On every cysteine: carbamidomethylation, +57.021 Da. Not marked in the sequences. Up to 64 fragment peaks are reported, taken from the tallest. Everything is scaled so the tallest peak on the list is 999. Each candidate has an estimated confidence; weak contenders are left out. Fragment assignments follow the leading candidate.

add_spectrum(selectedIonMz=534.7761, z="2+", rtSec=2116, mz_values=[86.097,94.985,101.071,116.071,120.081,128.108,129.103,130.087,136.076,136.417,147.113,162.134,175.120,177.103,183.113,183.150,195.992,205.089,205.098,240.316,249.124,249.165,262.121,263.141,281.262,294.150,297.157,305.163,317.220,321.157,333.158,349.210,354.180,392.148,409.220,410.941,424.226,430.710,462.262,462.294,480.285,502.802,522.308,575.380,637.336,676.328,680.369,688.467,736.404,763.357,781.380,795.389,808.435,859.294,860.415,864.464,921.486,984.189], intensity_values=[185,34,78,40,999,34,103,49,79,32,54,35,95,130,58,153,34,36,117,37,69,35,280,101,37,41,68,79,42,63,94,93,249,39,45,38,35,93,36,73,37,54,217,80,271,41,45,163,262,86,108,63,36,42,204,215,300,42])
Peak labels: 175.12 (y1); 409.22 (y3); 522.31 (y4); 637.34 (y5); 736.40 (y6); 864.46 (y8); 921.49 (y9); 205.10 (b2); 262.12 (b3); 333.16 (b4); 321.16 (y2-NH3); 424.23 (y8-NH3^2); 177.10 (a2); 305.16 (a4); 86.10 (Imm-L/I); 120.08 (Imm-F); 136.08 (Imm-Y)
Assignment: FGGAVDLAYR [0.99]
Modified residues: none
Theoretical neutral mass: 1067.5400 Da
Matched intensity: 55%
Bonds covered: 8 of 9
Measured neutral mass: 1067.538 Da
Order taken from the database: A8-Y9

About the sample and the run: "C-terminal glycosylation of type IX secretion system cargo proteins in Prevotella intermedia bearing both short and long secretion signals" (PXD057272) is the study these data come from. The sample was sourced from Prevotella intermedia ATCC 25611 = DSM 20706. Experimental condition: strain: ATCC 25611; medium: brain-heart infusion and tryptic soy broth with hemin, vitamin K and cysteine; time: 24 h growth. The enzyme used for digestion was trypsin. Tandem mass spectra were obtained on Orbitrap Fusion Lumos.